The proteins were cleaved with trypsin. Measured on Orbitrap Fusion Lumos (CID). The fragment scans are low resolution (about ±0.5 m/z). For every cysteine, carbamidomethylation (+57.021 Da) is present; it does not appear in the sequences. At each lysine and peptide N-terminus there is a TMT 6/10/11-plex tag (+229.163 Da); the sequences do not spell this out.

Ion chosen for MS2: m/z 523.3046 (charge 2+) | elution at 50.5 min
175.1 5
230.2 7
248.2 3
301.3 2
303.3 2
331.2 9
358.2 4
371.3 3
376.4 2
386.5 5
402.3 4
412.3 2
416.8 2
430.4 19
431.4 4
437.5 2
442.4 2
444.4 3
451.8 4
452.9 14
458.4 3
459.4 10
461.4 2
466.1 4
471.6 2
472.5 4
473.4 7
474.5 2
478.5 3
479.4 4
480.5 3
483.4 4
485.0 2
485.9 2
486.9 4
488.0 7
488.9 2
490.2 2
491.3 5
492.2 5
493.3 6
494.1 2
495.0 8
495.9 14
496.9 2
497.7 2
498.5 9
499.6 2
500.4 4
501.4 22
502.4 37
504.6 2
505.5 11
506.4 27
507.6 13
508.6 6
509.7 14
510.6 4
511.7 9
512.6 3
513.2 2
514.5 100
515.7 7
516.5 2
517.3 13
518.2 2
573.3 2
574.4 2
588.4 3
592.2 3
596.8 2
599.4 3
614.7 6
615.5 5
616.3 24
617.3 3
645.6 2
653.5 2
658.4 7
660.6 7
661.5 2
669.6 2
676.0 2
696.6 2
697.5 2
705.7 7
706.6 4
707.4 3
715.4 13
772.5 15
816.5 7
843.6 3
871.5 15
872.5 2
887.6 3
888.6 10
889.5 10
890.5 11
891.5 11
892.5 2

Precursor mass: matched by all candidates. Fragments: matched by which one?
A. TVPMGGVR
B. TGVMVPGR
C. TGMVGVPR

A
Ion matches (b and y): 9 for A, 7 for B and 7 for C.

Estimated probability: 95%
Labelled peaks: {"p-H2O(2+)": 514.5, "y6": 616.3, "b2": 430.4, "b6": 772.5, "b7": 871.5, "y7 or b5": 715.4, "y3 or b1": 331.2, "b4": 658.4, "y1": 175.1, "a2": 402.3, "b2 M+1": 431.4, "y6 M+1": 617.3, "y6-NH3": 599.4, "a1": 303.3, "b2-H2O": 412.3, "b7 M+1": 872.5}